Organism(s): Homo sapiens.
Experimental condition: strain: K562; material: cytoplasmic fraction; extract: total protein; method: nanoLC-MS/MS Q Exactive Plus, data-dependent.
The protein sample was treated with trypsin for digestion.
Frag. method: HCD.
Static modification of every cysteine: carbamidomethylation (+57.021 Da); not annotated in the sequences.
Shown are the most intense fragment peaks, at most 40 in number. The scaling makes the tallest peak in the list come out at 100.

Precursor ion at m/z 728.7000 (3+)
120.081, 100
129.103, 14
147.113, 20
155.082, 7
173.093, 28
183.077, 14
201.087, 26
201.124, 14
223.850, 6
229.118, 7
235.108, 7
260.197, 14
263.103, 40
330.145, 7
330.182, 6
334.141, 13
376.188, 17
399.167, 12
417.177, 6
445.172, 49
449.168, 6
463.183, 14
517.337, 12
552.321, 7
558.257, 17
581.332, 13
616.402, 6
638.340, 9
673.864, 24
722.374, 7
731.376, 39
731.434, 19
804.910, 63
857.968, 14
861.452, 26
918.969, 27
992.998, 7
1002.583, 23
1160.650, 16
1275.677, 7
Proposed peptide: EAFDLFDADGTGTIDVKELK - 0.90
Modified residues: none; Calculated monoisotopic mass: 2183.0634 Da; Matched intensity: 91%; Backbone bonds with an ion: 15 of 19; Protein: Centrin-2 (CETN2, P41208); Location: 35-54; Taxon: Homo sapiens; Neutral mass: 2183.078 Da; Order not fixed by the main ion series: E1-A2, G12-I14, K17-E18
Ion assignments:
immonium F	120.081
y(1)-H2O	129.103
y(1)	147.113
a(2)	173.093
b(2)-H2O	183.077
b(2)	201.087
int DL-CO	201.124
int DL	229.118
int FD-CO	235.108
y(2)	260.197
int FD	263.103
b(3)-H2O	330.145
int AFD	334.141
int FDL	376.188
b(4)-H2O	445.172
int FDAD	449.168
b(4)	463.183
y(4)	517.337
y(10)(2+)	552.321
b(5)-H2O	558.257
y(5)	616.402
y(12)(2+)	638.340
y(13)(2+)	673.864
y(14)-H2O(2+)	722.374
y(14)(2+)	731.376
y(6)	731.434
y(15)(2+)	804.910
y(16)(2+)	861.452
y(17)(2+)	918.969
y(9)	1002.583
y(11)	1160.650
y(12)	1275.677